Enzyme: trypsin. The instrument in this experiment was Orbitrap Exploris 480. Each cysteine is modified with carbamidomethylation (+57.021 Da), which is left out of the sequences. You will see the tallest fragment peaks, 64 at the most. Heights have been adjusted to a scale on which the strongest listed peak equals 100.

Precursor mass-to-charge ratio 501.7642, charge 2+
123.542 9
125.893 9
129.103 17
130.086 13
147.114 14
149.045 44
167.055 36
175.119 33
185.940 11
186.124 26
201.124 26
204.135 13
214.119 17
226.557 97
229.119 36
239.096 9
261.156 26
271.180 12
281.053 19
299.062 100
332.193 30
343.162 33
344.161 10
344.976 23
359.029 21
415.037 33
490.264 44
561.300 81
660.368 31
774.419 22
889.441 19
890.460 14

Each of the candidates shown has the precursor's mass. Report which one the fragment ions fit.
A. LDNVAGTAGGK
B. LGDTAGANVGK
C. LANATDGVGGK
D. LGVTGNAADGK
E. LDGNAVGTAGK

A, which is LDNVAGTAGGK.

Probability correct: 99%
Fragment assignments: 561.300: y7, 490.264: y6, 229.119: b2, 343.162: b3, 660.368: y8, 332.193: y4, 261.156: y3, 201.124: a2, 186.124: y2-H2O, 774.419: y9, 889.441: y10, 214.119: internal NV, 129.103: y1-H2O, 147.114: y1, 130.086: y1-NH3, 204.135: y2